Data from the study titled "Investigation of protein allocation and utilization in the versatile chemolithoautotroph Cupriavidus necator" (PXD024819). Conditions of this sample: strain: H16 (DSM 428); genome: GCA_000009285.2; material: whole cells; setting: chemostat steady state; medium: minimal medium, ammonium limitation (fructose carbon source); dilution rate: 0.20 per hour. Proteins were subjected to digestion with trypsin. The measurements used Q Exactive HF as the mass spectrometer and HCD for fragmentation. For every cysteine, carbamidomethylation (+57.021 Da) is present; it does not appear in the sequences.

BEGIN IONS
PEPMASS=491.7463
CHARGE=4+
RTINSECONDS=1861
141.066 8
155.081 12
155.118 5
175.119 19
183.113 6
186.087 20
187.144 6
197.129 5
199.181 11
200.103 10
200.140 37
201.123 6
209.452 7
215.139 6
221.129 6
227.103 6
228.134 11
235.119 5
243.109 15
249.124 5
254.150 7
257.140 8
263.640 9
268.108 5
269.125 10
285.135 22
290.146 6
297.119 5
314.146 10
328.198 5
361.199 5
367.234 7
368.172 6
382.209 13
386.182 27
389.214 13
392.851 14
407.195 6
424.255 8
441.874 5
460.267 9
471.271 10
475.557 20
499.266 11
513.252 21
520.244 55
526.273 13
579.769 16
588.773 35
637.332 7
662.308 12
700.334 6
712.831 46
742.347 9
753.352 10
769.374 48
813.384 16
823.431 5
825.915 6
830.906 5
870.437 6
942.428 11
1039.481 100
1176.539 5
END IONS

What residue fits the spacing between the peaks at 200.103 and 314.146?
The gap equals 114.043 and corresponds to asparagine (N), which has a residue mass of 114.043.

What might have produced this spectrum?
AGANIITFHPEASEHVDR [firm]

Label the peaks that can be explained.
1039.48 -> y9; 520.24 -> y9++; 769.37 -> y13++; 712.83 -> y12++; 200.14 -> internal-NI-CO; 588.77 -> y10++; 386.18 -> internal-TFH; 285.14 -> internal-FH; 513.25 -> y13+++; 186.09 -> internal-AN; 475.56 -> y12+++; 175.12 -> y1; 813.38 -> y7; 579.77 -> y10-H2O++; 243.11 -> internal-GAN; 392.85 -> y10+++; 526.27 -> y4; 389.21 -> y3; 662.31 -> y11++; 942.43 -> y8; 499.27 -> internal-ITFH; 228.13 -> internal-NI; 200.10 -> b3; 314.15 -> b4; 742.35 -> y6; 263.64 -> y4++; 257.14 -> internal-FH-CO; 227.10 -> internal-PE; 407.20 -> y7++; 187.14 -> internal-IT-CO; 221.13 -> internal-TF-CO; 368.17 -> internal-TFH-H2O; 825.92 -> y14++; 290.15 -> y2; 215.14 -> internal-IT; 441.87 -> y11+++; 197.13 -> internal-IT-H2O; 235.12 -> internal-HP; 297.12 -> b4-NH3; 1176.54 -> y10; 249.12 -> internal-TF

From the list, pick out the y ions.
y1, y2, y3, y4, y6, y7, y8, y9, y10, y11, y12, y13 and y14.

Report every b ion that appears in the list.
b3 and b4.

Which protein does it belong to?
Ribulose-phosphate 3-epimerase (rpe, Q0K6I5), residues 85 to 102.